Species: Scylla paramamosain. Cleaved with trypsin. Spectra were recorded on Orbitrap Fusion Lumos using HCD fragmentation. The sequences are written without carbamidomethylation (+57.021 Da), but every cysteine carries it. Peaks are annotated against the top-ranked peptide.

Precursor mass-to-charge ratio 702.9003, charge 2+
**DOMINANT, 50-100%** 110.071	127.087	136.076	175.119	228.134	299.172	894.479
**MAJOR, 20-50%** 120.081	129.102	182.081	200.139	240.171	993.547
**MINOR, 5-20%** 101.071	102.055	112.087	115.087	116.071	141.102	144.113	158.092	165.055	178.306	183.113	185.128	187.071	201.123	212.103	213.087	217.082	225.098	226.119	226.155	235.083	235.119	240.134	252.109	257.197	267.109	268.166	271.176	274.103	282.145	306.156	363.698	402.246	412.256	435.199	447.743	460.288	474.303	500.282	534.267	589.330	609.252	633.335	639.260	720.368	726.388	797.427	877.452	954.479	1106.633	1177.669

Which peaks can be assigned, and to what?
y1+ +R 175.119
y4+ +VVS 460.288
y5+ +E 589.330
y6+ +H 726.388
y6++ 363.698
y7+ +A 797.427
y8+ +P 894.479
y8++ 447.743
y9+ +V 993.547
y10+ +L 1106.633
y11+ +A 1177.669
b2+ +NL 228.134
b3+ +A 299.172
b4+ +L 412.256
y1-NH3+ 158.092
y8-NH3+ 877.452
b3-NH3+ 282.145
a2+ 200.139
a3+ 271.176
LA internal 185.128
HE internal 267.109
VPA internal 268.166
PAH internal 306.156
PAHE internal 435.199
PAHEV internal 534.267
PAHEVV internal 633.335
Imm-E 102.055
Imm-H 110.071
Imm-R-NH3 112.087

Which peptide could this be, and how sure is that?
NLALVPAHEVVSR (99%)